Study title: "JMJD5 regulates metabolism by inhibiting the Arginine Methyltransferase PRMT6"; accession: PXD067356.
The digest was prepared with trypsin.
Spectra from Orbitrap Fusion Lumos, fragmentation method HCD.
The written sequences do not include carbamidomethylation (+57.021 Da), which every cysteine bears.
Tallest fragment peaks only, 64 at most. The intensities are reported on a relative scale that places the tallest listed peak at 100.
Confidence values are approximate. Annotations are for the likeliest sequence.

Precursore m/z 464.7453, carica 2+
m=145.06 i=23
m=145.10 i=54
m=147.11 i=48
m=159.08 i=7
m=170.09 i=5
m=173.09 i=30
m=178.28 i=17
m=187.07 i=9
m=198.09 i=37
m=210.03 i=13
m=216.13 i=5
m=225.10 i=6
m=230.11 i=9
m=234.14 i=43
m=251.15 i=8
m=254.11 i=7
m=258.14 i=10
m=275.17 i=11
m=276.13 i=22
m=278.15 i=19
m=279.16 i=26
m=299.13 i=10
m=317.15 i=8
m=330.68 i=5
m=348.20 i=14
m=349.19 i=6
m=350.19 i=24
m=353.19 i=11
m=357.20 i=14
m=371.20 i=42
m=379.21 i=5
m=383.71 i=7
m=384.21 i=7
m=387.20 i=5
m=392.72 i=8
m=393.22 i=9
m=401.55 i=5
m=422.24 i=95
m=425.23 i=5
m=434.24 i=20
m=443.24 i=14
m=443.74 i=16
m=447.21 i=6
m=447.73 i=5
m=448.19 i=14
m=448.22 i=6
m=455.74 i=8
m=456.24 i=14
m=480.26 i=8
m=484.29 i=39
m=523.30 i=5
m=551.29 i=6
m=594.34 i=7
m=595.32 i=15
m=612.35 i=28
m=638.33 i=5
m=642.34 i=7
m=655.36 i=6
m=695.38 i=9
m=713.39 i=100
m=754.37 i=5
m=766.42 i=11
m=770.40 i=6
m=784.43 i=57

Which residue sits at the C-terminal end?
K, lysine.

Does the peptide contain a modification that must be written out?
Yes. What should be reported: carbamylation on the N-terminus.

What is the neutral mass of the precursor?
927.476 Da, found by subtracting 1.00728 from the m/z and multiplying the difference by 2.

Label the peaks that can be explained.
147.11: y1 | 234.14: y2 | 371.20: y3 | 484.29: y4 | 612.35: y5 | 713.39: y6 | 357.20: y6 2+ | 784.43: y7 | 392.72: y7 2+ | 145.06: b1 | 317.15: b3 | 216.13: y2-H2O | 353.19: y3-H2O | 594.34: y5-H2O | 595.32: y5-NH3 | 695.38: y6-H2O | 348.20: y6-H2O 2+ | 766.42: y7-H2O | 383.71: y7-H2O 2+ | 198.09: b2-H2O | 299.13: b3-H2O | 455.74: parent-H2O 2+ | 456.24: parent-NH3 2+ | 145.10: int. AT-CO | 173.09: int. AT | 225.10: int. HS | 230.11: int. TQ | 251.15: int. LH | 379.21: int. QLH | 480.26: int. TQLH

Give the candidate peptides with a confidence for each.
- [+43.0058]-TATQLHSK (0.90)

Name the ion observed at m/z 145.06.
m/z 145.06 is assigned as b1, that is, the first residue (T), charge 1+.